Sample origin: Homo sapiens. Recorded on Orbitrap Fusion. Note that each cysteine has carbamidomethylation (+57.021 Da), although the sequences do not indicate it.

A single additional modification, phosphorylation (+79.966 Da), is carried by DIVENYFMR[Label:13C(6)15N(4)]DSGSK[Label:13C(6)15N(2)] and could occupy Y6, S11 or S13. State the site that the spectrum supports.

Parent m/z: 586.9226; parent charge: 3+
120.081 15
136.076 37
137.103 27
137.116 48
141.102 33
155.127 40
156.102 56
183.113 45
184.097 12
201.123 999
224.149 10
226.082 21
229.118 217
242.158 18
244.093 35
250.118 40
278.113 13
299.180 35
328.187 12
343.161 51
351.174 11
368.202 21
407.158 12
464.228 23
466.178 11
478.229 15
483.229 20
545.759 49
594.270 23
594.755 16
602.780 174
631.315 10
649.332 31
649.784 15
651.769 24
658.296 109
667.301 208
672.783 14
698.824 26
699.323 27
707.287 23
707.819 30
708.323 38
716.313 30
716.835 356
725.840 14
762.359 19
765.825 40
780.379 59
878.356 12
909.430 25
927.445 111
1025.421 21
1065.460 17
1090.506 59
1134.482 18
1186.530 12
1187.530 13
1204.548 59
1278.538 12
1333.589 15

Ion(s) y2 at 242.158 and y3 at 299.180: match for S11, no match for S13. There is a fit between y4 at 466.178, y7 at 878.356 and y8 at 1025.421 and S11, and none between y4 at 466.178, y7 at 878.356 and y8 at 1025.421 and Y6. Result: site S11, DIVENYFMR[Label:13C(6)15N(4)]DS[Phospho]GSK[Label:13C(6)15N(2)].

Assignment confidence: probable
Interpreted peaks: 120.081 [F immonium], 136.076 [Y immonium], 137.116 [y1-H2O], 155.127 [y1], 201.123 [a2], 224.149 [y2-H2O], 226.082 [internal-EN-H2O], 229.118 [b2], 242.158 [y2], 244.093 [internal-EN], 250.118 [internal-NY-CO], 278.113 [internal-NY], 299.180 [y3], 328.187 [b3], 343.161 [internal-VEN], 368.202 [y4-H3PO4], 407.158 [internal-ENY], 464.228 [y8-H3PO4++], 466.178 [y4], 483.229 [y5-H3PO4], 545.759 [y9-H3PO4++], 602.780 [y10-H3PO4++], 649.332 [y6-H3PO4], 651.769 [y10++], 667.301 [y11-H3PO4++], 707.287 [y11-H2O++], 716.835 [y12-H3PO4++], 765.825 [y12++], 780.379 [y7-H3PO4], 878.356 [y7], 927.445 [y8-H3PO4], 1025.421 [y8], 1090.506 [y9-H3PO4], 1204.548 [y10-H3PO4], 1333.589 [y11-H3PO4]